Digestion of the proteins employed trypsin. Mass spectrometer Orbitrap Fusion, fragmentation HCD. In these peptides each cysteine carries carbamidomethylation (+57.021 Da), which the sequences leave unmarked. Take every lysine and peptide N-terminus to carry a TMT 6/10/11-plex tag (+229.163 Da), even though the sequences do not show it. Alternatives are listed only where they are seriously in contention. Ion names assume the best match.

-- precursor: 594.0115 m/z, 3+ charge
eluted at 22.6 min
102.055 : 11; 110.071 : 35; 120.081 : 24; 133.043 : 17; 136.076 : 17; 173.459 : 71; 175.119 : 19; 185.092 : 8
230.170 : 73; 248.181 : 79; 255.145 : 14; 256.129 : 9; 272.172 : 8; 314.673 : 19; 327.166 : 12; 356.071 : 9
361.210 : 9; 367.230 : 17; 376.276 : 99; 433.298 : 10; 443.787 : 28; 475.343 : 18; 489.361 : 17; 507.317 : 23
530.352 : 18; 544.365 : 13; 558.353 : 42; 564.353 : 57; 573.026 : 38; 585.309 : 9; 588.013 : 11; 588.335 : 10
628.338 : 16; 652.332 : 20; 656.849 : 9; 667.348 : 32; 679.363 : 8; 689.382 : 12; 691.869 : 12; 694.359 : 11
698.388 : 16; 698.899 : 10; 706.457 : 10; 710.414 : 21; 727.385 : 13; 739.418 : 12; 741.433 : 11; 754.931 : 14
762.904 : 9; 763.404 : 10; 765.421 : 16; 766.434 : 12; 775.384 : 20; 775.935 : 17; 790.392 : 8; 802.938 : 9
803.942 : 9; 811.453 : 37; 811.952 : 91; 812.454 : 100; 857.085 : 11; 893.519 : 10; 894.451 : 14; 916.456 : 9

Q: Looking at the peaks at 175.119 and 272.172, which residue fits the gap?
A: The separation is 97.053, consistent with proline (P) at residue mass 97.053.

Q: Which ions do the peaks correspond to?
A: 175.119 (y1), 272.172 (y2), 443.787 (y6++), 710.414 (y10++), 361.210 (b1), 652.332 (b3), 765.421 (b4), 894.451 (b5), 698.388 (b8++), 754.931 (b9++), 255.145 (y2-NH3), 689.382 (b8-H2O++), 588.013 (precursor-H2O+++), 588.335 (precursor-NH3+++), 102.055 (imm. E), 136.076 (imm. Y), 230.170 (cleaved tag)

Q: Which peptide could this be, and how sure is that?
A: MYQLESGKLPR
Certainty: confident

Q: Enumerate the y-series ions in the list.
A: y1, y2, y6 and y10.

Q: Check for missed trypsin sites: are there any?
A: Missed sites: 1, after K8.